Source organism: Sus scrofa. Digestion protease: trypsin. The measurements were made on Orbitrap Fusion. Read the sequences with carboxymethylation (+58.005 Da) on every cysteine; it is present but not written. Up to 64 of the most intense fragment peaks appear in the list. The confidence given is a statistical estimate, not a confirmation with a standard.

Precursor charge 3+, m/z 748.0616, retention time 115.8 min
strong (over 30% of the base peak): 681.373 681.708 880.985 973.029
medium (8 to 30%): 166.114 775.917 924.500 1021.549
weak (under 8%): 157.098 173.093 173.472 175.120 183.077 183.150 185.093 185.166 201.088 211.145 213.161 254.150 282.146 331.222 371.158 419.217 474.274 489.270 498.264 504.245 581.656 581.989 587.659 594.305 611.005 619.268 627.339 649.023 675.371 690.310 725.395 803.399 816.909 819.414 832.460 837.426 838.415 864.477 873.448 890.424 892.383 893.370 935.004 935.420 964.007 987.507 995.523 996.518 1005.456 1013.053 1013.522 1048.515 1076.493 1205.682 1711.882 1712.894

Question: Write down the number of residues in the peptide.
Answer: Residue count: 20.

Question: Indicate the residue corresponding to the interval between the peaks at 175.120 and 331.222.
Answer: With a residue mass of 156.101, arginine (R) matches the gap of 156.102.

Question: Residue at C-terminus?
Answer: R = arginine.

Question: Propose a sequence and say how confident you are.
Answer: EAPPSPLTSLALLDEYVDRR (99%)

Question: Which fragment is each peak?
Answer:
m/z 166.114: y2²⁺
m/z 173.093: a2
m/z 175.120: y1
m/z 183.077: b2-H2O
m/z 201.088: b2
m/z 282.146: int(PPS)
m/z 331.222: y2
m/z 419.217: y6²⁺
m/z 649.023: y17³⁺
m/z 681.373: y18³⁺
m/z 681.708: y18³⁺ 13C
m/z 725.395: y12²⁺
m/z 775.917: y13²⁺
m/z 819.414: y6-H2O
m/z 832.460: y14²⁺
m/z 837.426: y6
m/z 880.985: y15²⁺
m/z 924.500: y16²⁺
m/z 935.420: y7-NH3
m/z 973.029: y17²⁺
m/z 1021.549: y18²⁺
m/z 1048.515: y8-NH3